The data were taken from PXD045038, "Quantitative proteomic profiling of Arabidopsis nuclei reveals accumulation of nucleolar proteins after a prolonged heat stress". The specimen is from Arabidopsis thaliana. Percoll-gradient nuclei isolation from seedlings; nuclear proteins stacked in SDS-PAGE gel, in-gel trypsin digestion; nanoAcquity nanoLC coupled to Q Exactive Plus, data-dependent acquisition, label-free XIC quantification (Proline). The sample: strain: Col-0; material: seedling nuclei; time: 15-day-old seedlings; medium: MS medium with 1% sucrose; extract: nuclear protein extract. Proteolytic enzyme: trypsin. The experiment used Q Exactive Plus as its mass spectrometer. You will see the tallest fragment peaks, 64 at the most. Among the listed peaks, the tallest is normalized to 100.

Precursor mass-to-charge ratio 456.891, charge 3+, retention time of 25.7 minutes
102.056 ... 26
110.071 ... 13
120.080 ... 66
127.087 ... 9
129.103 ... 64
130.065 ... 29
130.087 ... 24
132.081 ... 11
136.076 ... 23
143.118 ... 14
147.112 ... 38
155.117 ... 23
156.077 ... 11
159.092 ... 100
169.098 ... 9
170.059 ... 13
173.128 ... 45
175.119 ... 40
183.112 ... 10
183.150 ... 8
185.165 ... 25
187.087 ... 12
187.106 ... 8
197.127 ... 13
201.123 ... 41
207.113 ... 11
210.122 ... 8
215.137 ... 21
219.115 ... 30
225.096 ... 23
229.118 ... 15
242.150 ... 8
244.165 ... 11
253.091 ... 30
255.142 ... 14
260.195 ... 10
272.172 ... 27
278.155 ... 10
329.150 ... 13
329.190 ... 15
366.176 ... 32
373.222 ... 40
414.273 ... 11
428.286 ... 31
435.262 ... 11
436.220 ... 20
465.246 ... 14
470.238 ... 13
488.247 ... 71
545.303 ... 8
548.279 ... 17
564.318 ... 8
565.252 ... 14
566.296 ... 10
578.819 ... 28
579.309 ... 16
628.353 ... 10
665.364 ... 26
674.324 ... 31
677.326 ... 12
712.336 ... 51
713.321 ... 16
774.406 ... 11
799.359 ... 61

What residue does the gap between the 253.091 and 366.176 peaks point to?
The gap amounts to 113.085; the matching residue is leucine or isoleucine (L/I) at residue mass 113.084.

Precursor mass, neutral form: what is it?
Multiplying (m/z − 1.00728) by 3 gives a neutral mass of 1367.651 Da.

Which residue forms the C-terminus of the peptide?
R, that is, arginine.

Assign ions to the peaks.
175.12: y1; 272.17: y2; 373.22: y3; 488.25: y4; 674.32: y5; 253.09: b2; 366.18: b3; 465.25: b4; 566.30: b5; 255.14: y2-NH3; 470.24: y4-H2O; 329.15: y5-NH3++; 548.28: b5-H2O; 677.33: b6-H2O; 225.10: a2; 102.06: imm. E; 110.07: imm. H; 159.09: imm. W

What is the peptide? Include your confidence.
N(deam)HIVTEWDTPR [0.99]